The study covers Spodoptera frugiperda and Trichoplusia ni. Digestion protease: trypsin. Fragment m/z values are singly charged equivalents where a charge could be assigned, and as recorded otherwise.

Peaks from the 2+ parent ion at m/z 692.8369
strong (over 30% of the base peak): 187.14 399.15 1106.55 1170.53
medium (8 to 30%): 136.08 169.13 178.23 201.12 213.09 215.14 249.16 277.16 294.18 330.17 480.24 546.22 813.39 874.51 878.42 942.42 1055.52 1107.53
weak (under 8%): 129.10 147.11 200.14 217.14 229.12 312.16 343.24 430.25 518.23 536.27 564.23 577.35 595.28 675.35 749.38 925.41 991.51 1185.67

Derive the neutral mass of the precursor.
The calculation (m/z − 1.00728) × 2 returns 1383.659 Da.

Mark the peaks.
129.10: y1-H2O, 136.08: imm(Y), 147.11: y1, 187.14: a2, 201.12: LD-CO internal, 215.14: b2, 229.12: LD internal, 312.16: b3-H2O, 330.17: b3, 536.27: y4, 749.38: y6-CH4SO, 813.39: y6, 878.42: y7-CH4SO, 925.41: y7-NH3, 942.42: y7, 991.51: y8-CH4SO, 1055.52: y8, 1106.55: y9-CH4SO, 1170.53: y9

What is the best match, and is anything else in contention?
TLDLENYM(+15.99)ELK
Chance of being right: 99%
Alternatives: none found

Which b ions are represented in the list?
b2 and b3.

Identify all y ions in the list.
y1, y4, y6, y7, y8 and y9.